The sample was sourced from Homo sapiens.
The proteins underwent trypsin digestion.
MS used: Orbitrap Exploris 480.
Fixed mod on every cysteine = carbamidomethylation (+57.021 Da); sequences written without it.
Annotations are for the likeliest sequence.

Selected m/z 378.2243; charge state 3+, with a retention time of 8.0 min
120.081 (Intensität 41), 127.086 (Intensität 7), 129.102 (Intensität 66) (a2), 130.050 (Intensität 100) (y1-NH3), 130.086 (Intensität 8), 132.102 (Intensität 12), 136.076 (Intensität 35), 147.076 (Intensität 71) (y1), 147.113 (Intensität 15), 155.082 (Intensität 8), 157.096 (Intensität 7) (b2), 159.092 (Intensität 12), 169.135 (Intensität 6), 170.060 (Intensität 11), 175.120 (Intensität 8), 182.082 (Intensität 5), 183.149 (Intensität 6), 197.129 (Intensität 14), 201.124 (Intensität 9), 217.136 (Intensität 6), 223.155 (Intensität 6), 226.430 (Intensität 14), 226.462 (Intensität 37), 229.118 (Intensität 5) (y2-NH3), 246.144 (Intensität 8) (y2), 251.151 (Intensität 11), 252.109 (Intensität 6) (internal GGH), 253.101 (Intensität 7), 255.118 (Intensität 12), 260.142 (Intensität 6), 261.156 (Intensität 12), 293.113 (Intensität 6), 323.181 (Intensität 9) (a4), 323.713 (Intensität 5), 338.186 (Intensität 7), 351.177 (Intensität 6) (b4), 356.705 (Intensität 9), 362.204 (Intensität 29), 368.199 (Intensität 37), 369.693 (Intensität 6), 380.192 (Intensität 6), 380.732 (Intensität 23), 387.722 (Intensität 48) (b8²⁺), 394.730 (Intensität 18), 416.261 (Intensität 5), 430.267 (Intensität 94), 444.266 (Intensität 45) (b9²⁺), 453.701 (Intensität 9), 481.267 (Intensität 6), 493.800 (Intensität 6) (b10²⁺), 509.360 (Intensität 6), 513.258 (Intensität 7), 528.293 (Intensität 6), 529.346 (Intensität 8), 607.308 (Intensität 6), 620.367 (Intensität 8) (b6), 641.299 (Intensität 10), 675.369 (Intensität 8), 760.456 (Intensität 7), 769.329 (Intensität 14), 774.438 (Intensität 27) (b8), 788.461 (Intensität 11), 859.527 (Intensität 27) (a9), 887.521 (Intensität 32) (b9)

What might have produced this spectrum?
VGGHLRPGIVQ
Est. probability: 99%

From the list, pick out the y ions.
y1 and y2.

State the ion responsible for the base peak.
What appears at m/z 130.050 is y1-NH3, namely the last residue (Q), charge 1+ after loss of ammonia.